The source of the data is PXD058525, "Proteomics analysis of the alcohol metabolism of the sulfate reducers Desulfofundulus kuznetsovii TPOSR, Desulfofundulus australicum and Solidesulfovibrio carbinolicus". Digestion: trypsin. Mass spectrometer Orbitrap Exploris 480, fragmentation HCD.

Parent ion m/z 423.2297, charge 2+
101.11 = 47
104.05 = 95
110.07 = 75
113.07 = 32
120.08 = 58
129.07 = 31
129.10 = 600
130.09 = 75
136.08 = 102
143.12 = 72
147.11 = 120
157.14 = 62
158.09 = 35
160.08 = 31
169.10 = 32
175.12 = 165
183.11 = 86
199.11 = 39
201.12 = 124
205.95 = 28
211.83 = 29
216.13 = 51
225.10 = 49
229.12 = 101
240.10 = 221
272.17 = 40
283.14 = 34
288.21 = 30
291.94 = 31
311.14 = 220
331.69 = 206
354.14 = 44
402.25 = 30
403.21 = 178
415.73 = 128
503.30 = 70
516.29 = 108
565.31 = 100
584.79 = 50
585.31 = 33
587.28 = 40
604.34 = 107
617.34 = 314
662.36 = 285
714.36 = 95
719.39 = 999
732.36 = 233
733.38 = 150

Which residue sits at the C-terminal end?
The residue is arginine (R).

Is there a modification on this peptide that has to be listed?
No modifications to list.

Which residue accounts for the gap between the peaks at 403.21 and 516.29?
The spacing of 113.08 matches leucine or isoleucine (L/I), whose residue mass is 113.08.

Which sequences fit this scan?
LDTLNNR
Match probability: 98%
Close rivals: nothing close

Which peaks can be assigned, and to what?
  158.09 y1-NH3
  175.12 y1
  201.12 a2
  229.12 b2
  403.21 y3
  516.29 y4
  617.34 y5
  714.36 y6-H2O
  732.36 y6